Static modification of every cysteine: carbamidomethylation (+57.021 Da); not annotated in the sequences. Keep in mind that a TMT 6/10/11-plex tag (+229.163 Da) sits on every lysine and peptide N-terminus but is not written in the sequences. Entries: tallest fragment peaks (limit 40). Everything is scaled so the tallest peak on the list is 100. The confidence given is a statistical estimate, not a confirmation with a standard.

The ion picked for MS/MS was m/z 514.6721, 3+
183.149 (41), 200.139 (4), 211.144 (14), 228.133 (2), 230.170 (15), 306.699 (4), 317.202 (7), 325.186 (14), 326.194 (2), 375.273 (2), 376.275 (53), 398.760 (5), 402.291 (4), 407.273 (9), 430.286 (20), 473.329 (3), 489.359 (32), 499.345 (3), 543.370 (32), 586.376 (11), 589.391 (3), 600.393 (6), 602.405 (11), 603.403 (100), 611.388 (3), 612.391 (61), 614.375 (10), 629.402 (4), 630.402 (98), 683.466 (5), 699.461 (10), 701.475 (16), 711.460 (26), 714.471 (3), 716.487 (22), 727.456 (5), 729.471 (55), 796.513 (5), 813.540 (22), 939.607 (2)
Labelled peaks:
m/z 376.275: y1
m/z 489.359: y2
m/z 603.403: y3
m/z 716.487: y4
m/z 813.540: y5
m/z 407.273: y5^2
m/z 317.202: b1
m/z 430.286: b2
m/z 543.370: b3
m/z 630.402: b4
m/z 729.471: b5
m/z 939.607: b7
m/z 586.376: y3-17
m/z 699.461: y4-17
m/z 796.513: y5-17
m/z 398.760: y5-17^2
m/z 612.391: b4-18
m/z 711.460: b5-18
m/z 402.291: a2
m/z 602.405: a4
m/z 701.475: a5
m/z 183.149: internal PI-28
m/z 200.139: internal IN-28
m/z 211.144: internal PI
m/z 228.133: internal IN
m/z 325.186: internal PIN
m/z 230.170: cleaved tag
Proposed sequence: SLLSVPINLK
Probability correct: 0.99
Modifications: only the fixed ones
Chemical formula: C66[13C]8H130N14[15N]2O18
Monoisotopic mass: 1540.9958 Da
Intensity explained: 93%
Neutral mass: 1540.994 Da
Stretches of unproven order: none

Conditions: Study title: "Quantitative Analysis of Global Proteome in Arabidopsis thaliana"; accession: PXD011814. The biological material was derived from Arabidopsis thaliana. Recorded for this sample: material: seedling. The proteins underwent trypsin digestion. Instrument: Q Exactive, HCD.